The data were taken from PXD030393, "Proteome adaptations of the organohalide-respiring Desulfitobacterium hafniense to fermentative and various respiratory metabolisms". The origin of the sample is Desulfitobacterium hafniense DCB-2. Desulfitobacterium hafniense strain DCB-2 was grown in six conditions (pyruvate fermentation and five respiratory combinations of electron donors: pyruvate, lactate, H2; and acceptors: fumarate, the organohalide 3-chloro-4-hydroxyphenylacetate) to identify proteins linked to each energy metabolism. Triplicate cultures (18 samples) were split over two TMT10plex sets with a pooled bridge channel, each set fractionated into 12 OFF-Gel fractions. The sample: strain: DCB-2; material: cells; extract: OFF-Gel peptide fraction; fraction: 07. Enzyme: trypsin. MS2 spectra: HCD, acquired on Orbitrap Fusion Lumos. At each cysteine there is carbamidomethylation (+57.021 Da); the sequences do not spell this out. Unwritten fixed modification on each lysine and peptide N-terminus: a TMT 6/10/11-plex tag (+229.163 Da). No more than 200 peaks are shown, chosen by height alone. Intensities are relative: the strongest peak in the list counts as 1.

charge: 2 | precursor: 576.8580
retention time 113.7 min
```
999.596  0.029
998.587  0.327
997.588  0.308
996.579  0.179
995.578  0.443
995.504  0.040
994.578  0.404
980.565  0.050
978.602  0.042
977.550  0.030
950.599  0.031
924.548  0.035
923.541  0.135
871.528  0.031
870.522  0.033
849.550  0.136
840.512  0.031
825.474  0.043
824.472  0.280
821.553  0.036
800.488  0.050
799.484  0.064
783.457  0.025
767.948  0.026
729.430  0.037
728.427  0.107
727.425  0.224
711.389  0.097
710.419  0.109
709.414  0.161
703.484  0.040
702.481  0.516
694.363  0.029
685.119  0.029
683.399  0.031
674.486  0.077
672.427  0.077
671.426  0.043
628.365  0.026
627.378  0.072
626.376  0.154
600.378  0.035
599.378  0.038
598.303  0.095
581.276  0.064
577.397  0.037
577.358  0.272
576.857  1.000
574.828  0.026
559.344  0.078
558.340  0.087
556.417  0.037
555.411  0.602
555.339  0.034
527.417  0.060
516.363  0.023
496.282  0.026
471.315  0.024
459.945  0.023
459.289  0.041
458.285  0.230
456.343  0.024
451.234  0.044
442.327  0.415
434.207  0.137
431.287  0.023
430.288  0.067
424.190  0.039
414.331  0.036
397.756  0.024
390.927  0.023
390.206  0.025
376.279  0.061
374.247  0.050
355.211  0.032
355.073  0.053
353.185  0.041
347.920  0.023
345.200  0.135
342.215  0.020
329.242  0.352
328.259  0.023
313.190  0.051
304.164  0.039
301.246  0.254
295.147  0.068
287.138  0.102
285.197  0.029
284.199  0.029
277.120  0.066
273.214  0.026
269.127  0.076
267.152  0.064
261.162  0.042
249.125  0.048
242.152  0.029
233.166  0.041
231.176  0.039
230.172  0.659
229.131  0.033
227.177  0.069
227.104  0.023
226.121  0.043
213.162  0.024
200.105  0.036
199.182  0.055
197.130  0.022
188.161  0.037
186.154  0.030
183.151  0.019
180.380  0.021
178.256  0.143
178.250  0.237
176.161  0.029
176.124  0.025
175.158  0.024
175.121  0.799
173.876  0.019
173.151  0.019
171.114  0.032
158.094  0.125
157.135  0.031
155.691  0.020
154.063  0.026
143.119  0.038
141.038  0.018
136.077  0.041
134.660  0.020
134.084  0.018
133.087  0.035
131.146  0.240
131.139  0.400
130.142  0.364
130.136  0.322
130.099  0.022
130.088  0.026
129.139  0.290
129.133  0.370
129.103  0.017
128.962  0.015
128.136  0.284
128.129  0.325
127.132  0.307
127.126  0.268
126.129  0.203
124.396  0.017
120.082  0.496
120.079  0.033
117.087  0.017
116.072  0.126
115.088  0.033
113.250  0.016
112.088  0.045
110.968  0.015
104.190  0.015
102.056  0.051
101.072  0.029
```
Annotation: {"175.121": "y(1)", "304.164": "y(2)", "451.234": "y(3)", "598.303": "y(4)", "711.389": "y(5)", "824.472": "y(6)", "329.242": "b(1)", "442.327": "b(2)", "555.411": "b(3)", "702.481": "b(4)", "849.550": "b(5)", "978.602": "b(6)", "158.094": "y(1)-NH3", "287.138": "y(2)-NH3", "434.207": "y(3)-NH3", "581.276": "y(4)-NH3", "694.363": "y(5)-NH3", "301.246": "a(1)", "414.331": "a(2)", "527.417": "a(3)", "674.486": "a(4)", "821.553": "a(5)", "950.599": "a(6)", "576.857": "precursor++", "199.182": "int(LL-CO)", "227.177": "int(LL)", "233.166": "int(LF-CO)", "249.125": "int(FE-CO)", "261.162": "int(LF)", "267.152": "int(FF-CO)", "277.120": "int(FE)", "295.147": "int(FF)", "374.247": "int(LLF)", "424.190": "int(FFE)", "102.056": "Imm-E", "112.088": "Imm-R-NH3", "120.082": "Imm-F", "230.172": "tag ion", "126.129": "reporter", "127.126": "reporter", "127.132": "reporter", "128.129": "reporter", "128.136": "reporter", "129.133": "reporter", "129.139": "reporter", "130.136": "reporter", "130.142": "reporter", "131.139": "reporter", "131.146": "reporter", "176.124": "y(1) M+1", "231.176": "tag ion M+1", "556.417": "b(3) M+1", "577.358": "precursor++ M+1", "703.484": "b(4) M+1", "825.474": "y(6) M+1"}
Suggested sequence: VLLFFER (prob. 0.99)
PTMs: only the fixed ones | Elemental formula: C54[13C]4H90N11[15N]O12 | Calculated mass: 1151.6906 Da | Precursor error: +9.4 ppm | Share of listed intensity explained: 64% | Source protein: Uncharacterized protein (Dhaf_0967, B8FYE1) | Protein positions: 40-46 | Protein's organism: Desulfitobacterium hafniense | Measured neutral mass: 1151.701 Da | Residues whose order the peaks leave open: none